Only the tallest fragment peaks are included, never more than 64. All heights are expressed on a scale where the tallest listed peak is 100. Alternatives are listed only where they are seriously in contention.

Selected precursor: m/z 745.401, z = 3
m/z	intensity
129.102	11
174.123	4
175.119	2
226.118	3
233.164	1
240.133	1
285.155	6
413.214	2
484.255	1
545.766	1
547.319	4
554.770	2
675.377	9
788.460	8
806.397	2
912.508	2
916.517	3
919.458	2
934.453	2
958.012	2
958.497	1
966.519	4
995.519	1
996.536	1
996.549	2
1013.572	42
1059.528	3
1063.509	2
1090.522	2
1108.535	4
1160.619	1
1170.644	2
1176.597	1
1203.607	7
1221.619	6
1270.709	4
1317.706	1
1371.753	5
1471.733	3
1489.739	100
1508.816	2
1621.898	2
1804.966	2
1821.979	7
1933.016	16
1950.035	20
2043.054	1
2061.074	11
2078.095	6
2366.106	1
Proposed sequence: [Carbamidomethyl]-VQQAELHTGSLPQIQSTALR [favoured]
Observed mass: 2233.181 Da
What each peak is: 175.119 (y1 +R), 547.319 (y5), 675.377 (y6 +Q), 788.460 (y7 +I), 916.517 (y8 +Q), 1013.572 (y9 +P), 1270.709 (y12 +GSL), 1371.753 (y13 +T), 1508.816 (y14 +H), 1621.898 (y15 +L), 1821.979 (y17 +AE), 1950.035 (y18 +Q), 2078.095 (y19 +Q), 285.155 (b2 +[Carbamidomethyl]-VQ), 413.214 (b3 +Q), 484.255 (b4 +A), 1108.535 (b10), 554.770 (b10^2), 1221.619 (b11 +L), 996.549 (y9-NH3), 1804.966 (y17-NH3), 1933.016 (y18-NH3), 966.519 (y18-H2O^2), 2061.074 (y19-NH3), 1090.522 (b10-H2O), 545.766 (b10-H2O^2), 1203.607 (b11-H2O), 2043.054 (b19-NH3), 129.102 (a1), 226.118 (PQ internal)

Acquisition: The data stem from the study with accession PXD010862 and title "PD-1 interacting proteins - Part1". Source organism: Mus musculus. The sample: material: CD4+ effector T cells; extract: Strep-Tactin affinity purification of PD-1 complexes. Proteolytic enzyme: trypsin. Instrument = Orbitrap Fusion Lumos. Charge deconvolution was applied to those fragments whose charge was readable.